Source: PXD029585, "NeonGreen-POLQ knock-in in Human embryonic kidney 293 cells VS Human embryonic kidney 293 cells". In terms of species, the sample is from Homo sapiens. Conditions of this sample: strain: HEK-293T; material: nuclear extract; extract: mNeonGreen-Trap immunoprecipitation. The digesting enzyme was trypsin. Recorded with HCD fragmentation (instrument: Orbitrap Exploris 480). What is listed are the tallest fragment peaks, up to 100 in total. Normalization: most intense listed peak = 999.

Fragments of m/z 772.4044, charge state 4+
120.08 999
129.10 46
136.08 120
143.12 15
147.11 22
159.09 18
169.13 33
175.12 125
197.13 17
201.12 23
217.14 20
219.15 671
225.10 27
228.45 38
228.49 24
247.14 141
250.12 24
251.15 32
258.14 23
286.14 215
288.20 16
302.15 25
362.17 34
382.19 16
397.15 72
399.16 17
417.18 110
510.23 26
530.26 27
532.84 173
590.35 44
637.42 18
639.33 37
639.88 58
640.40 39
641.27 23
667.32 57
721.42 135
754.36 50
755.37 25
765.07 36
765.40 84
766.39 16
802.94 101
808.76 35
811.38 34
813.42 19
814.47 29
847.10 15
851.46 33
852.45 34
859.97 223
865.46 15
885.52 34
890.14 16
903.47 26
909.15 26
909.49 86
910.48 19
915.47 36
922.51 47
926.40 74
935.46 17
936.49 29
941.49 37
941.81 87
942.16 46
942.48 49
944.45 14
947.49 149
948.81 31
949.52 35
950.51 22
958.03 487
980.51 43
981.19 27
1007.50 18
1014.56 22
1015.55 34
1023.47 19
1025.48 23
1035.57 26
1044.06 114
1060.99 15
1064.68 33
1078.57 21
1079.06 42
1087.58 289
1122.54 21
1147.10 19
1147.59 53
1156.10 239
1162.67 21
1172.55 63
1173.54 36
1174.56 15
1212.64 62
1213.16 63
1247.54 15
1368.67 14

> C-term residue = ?
R, arginine.

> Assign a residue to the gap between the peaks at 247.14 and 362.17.
The observed gap, 115.03, agrees with the residue mass of aspartate (D), 115.03.

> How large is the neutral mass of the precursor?
3085.588 Da, found by subtracting 1.00728 from the m/z and multiplying the difference by 4.

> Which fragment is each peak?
[(175.12, "y1 +R"), (288.20, "y2 +L"), (637.42, "y5 +HVL"), (1064.68, "y9"), (532.84, "y9 2+"), (590.35, "y10 2+ +D"), (639.88, "y11 2+ +V"), (721.42, "y12 2+ +Y"), (802.94, "y13 2+ +Y"), (859.97, "y14 2+ +N"), (958.03, "y16 2+ +PV"), (1015.55, "y17 2+ +D"), (1044.06, "y18 2+ +G"), (1087.58, "y19 2+ +S"), (1156.10, "y20 2+ +H"), (1212.64, "y21 2+ +I"), (808.76, "y21 3+"), (852.45, "y22 3+ +M"), (890.14, "y23 3+ +L"), (909.15, "y24 3+ +G"), (947.49, "y25 3+ +D"), (980.51, "y26 3+ +V"), (247.14, "b2 +FV"), (362.17, "b3 +D"), (1172.55, "b11"), (1368.67, "b13 +PV"), (1162.67, "y10-NH3"), (851.46, "y14-NH3 2+"), (949.52, "y16-NH3 2+"), (1078.57, "y19-H2O 2+"), (1079.06, "y19-NH3 2+"), (1147.10, "y20-H2O 2+"), (1147.59, "y20-NH3 2+"), (219.15, "a2"), (169.13, "internal-PV-CO"), (197.13, "internal-PV"), (225.10, "internal-HS"), (251.15, "internal-IH"), (286.14, "internal-DGL"), (302.15, "internal-GLM"), (382.19, "internal-MIH"), (397.15, "internal-HSGD"), (417.18, "internal-DGLM"), (120.08, "immonium F"), (136.08, "immonium Y")]

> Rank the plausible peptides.
1. FVDGLMIHSGDPVNYYVDTAVRHVLLR, 99%

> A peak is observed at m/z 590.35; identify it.
The signal at m/z 590.35 is annotated y10 2+: the last 10 residues (DTAVRHVLLR), charge 2+.